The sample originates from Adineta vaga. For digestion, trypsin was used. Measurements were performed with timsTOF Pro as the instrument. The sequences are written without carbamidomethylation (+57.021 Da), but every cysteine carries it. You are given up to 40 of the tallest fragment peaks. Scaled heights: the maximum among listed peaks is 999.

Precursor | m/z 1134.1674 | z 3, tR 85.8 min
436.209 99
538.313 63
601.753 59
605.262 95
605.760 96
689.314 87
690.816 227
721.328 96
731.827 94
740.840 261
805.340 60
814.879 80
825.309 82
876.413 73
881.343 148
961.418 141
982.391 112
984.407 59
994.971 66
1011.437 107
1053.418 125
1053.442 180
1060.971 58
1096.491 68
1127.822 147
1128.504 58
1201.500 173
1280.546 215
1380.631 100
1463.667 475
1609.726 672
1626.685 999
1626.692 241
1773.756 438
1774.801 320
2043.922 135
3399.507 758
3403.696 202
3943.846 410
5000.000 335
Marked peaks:
y16	1626.685
b15-H2O	1609.726
y17	1773.756
b16	1774.801
b14(2+)	740.840
b12	1280.546
y8	881.343
y10	1053.418
b9	982.391
y19(2+)	1011.437
b11(2+) M+1	605.760
b11(2+)	605.262
b14-H2O(2+)	731.827
y21(2+)	1096.491
y20(2+)	1060.971
Candidate: [Gln->pyro-Glu]-QTFPGHESDINAVTFFPNGSAFATGSDDATCR
Conf.: 90%
Calculated monoisotopic mass: 3399.4738 Da
Mass error: +1.9 ppm
Intensity explained: 46%
Bonds covered: 9 of 31
Observed mass: 3399.480 Da